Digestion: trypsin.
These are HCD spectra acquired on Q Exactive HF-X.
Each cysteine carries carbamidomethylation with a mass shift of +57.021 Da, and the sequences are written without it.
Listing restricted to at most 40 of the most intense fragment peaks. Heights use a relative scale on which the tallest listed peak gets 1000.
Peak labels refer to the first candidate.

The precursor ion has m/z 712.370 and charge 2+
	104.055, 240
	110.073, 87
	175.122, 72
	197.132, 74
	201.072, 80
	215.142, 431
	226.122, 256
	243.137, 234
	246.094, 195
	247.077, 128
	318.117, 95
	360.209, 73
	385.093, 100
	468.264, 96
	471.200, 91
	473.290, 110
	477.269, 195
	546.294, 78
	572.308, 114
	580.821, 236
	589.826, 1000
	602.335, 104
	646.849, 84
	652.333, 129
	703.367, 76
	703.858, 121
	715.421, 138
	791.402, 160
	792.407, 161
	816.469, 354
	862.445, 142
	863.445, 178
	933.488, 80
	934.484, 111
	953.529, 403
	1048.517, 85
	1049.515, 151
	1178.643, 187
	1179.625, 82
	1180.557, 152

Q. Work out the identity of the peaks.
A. [(175.122, "y1 +R"), (473.290, "y4 +IGQ"), (602.335, "y5 +E"), (715.421, "y6 +I"), (816.469, "y7 +T"), (953.529, "y8 +H"), (477.269, "y8²⁺"), (1178.643, "y10 +PQ"), (589.826, "y10²⁺"), (646.849, "y11²⁺ +N"), (246.094, "b2 +MN"), (468.264, "y8-H2O²⁺"), (580.821, "y10-H2O²⁺"), (703.367, "parent-H2O²⁺"), (703.858, "parent-NH3²⁺"), (197.132, "internal-TI-H2O"), (215.142, "internal-TI"), (226.122, "internal-PQ"), (243.137, "internal-IE"), (104.055, "imm M"), (110.073, "imm H")]

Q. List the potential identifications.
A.
#1 MNPQHTIEIGQR: 99%

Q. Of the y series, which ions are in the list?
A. y1, y4, y5, y6, y7, y8, y10 and y11.

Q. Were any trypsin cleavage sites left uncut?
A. No missed cleavages.

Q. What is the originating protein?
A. 23S rRNA (Uracil(1939)-C(5))-methyltransferase RlmD (rlmD, A0AAW9K162, Carnobacterium maltaromaticum), residues 1 to 12.

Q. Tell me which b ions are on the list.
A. b2.